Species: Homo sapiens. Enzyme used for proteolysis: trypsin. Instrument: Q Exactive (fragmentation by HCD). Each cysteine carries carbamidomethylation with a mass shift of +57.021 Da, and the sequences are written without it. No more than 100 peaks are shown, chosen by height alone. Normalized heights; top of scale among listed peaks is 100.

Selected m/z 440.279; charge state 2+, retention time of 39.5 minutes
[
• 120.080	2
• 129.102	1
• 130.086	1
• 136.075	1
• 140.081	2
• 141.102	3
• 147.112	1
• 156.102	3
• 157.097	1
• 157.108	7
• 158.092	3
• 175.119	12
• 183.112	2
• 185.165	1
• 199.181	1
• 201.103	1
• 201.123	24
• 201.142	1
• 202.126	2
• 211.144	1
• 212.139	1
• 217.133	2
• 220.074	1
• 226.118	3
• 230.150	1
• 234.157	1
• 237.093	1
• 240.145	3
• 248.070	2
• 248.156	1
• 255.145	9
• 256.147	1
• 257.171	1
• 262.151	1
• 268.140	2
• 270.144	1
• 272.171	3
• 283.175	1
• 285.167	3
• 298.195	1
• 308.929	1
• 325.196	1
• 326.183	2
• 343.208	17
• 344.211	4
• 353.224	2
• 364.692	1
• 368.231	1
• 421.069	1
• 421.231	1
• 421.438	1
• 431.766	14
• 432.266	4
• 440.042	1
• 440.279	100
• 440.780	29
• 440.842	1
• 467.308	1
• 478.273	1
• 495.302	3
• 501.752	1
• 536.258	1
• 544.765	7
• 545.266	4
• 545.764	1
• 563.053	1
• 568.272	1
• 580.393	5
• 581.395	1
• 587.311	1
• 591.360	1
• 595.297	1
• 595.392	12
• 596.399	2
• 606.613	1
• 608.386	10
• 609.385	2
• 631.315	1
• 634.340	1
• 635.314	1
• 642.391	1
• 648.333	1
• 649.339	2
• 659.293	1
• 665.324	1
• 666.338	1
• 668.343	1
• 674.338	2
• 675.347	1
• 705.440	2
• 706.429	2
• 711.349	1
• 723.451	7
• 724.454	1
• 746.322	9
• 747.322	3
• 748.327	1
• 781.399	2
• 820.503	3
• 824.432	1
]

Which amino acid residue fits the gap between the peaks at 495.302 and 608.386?
The separation is 113.084, consistent with leucine or isoleucine (L/I) at residue mass 113.084.

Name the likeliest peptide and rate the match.
* RQPLLPR (probable, 95%)

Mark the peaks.
y(1) +R = 175.119; y(2) +P = 272.171; y(5) +PLL = 595.392; y(6) +Q = 723.451; b(2) +RQ = 285.167; b(4) +PL = 495.302; b(4)²⁺ = 248.156; b(5) +L = 608.386; b(6) +P = 705.440; b(6)²⁺ = 353.224; y(1)-H2O = 157.108; y(1)-NH3 = 158.092; y(2)-NH3 = 255.145; y(3)-NH3 = 368.231; y(6)-NH3 = 706.429; b(2)-NH3 = 268.140; b(4)-NH3 = 478.273; b(5)-NH3 = 591.360; a(2) = 257.171; a(4) = 467.308; a(5) = 580.393; prec-NH3²⁺ = 431.766; prec²⁺ = 440.279; y(2)-NH3 iso1 = 256.147; prec-NH3²⁺ iso1 = 432.266; prec²⁺ iso1 = 440.780; a(5) iso1 = 581.395; y(5) iso1 = 596.399; b(5) iso1 = 609.385; y(6) iso1 = 724.454

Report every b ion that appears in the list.
b2, b4, b5 and b6.

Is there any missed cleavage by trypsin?
The count is 1, after R1.

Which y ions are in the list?
y1, y2, y5 and y6.